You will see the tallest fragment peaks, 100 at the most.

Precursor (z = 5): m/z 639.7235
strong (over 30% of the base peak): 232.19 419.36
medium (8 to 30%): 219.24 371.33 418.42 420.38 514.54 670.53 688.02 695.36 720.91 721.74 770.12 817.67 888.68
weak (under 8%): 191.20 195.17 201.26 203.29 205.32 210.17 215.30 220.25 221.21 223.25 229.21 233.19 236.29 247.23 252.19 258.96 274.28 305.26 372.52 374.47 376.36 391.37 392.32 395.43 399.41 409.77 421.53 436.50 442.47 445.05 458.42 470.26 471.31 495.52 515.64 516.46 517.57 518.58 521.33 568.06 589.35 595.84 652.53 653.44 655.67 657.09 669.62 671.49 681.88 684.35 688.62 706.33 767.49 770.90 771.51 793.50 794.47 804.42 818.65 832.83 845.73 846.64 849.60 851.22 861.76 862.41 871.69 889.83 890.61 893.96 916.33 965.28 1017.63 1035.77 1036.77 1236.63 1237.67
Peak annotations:
215.30: y(2)-NH3
232.19: y(2)
419.36: b(1)
420.38: b(1) iso1
458.42: y(8)++
514.54: y(14)+++
516.46: b(2)
517.57: b(2) iso1
670.53: b(4)
671.49: b(4) iso1
688.02: y(18)+++
720.91: y(19)+++
770.12: y(20)+++
817.67: b(5)
818.65: b(5) iso1
861.76: y(23)+++
888.68: b(6)
889.83: b(6) iso1
1035.77: b(7)
1036.77: b(7) iso1
Sequence: [+304.2054]-NPPGFAFVEFEDPRDAADAVRELDGR - 99%
Calculated mass: 3193.5735 Da
Error: +2.4 ppm
Share of listed intensity explained: 61%
Cleavages seen: 11 of 25
Measured neutral mass: 3193.581 Da

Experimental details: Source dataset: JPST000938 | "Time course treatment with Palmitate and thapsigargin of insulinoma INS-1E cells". The analysed material came from Rattus rattus. Recorded for this sample: material: INS-1E insulinoma cells; strain: INS-1E. The proteins underwent trypsin digestion. Instrument used: LTQ Orbitrap Velos. Fragmentation used: CID. The fragment scans are low resolution (about ±0.5 m/z).